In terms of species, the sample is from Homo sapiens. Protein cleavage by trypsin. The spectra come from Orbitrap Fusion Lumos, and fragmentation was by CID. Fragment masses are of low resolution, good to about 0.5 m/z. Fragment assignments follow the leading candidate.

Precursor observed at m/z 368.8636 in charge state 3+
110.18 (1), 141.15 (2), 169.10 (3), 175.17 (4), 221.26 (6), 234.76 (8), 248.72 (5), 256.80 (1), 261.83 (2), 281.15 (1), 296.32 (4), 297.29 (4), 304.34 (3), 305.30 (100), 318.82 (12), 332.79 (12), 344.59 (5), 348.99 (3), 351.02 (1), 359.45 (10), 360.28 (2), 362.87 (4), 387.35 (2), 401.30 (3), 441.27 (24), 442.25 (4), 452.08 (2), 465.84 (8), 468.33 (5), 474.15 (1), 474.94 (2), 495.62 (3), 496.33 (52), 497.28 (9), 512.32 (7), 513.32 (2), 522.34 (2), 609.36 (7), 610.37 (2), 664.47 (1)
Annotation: 175.17 = y1; 304.34 = y2; 441.27 = y3; 221.26 = y3^2+; 512.32 = y4; 609.36 = y5; 305.30 = y5^2+; 359.45 = b1; 496.33 = b2; 332.79 = b4^2+; 401.30 = b5^2+; 465.84 = b6^2+; 296.32 = y5-H2O^2+; 468.33 = a2; 360.28 = b1 iso1; 442.25 = y3 iso1; 497.28 = b2 iso1; 513.32 = y4 iso1; 610.37 = y5 iso1
Hits: {"[+229.1629]-EHPAHER": "very high"}
Modified residues: a TMT 6/10/11-plex tag on the N-terminus; Elemental formula: C44[13C]4H74N15[15N]O14; Monoisotopic mass: 1103.5675 Da; Share of listed intensity explained: 81%; Cleavages seen: 6 of 6; Order taken from the database: none